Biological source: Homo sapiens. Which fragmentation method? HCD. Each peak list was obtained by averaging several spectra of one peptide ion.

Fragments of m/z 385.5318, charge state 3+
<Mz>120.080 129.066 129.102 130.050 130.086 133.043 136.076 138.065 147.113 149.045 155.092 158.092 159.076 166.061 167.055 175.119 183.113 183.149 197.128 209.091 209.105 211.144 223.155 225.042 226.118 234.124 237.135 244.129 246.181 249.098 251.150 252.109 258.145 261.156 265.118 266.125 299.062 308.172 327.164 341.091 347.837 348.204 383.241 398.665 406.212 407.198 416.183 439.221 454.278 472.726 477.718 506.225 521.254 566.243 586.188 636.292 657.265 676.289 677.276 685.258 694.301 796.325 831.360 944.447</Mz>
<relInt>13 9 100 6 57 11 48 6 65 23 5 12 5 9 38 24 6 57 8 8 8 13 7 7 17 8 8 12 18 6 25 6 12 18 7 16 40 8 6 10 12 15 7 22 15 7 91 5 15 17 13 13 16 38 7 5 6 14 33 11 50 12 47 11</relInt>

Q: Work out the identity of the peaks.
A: 129.102 -> y1-H2O+ | 130.086 -> y1-NH3+ | 133.043 -> C(cam) immonium | 147.113 -> y1+ | 183.149 -> a2+ | 211.144 -> b2+ | 223.155 -> LH-CO internal | 246.181 -> y2+ | 251.150 -> LH internal | 266.125 -> HQ internal | 347.837 -> y8+++ | 348.204 -> PLH internal | 406.212 -> y3+ | 416.183 -> y6++ | 472.726 -> y7++ | 521.254 -> y8++ | 566.243 -> y4+ | 586.188 -> HQC(+57.02)C(+57.02) internal | 636.292 -> PLHQC(+57.02) internal | 677.276 -> y5-NH3+ | 694.301 -> y5+ | 796.325 -> PLHQC(+57.02)C(+57.02) internal | 831.360 -> y6+ | 944.447 -> y7+

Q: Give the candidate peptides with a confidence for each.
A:
* LPLHQC(+57.02)C(+57.02)VK (very high, 99%)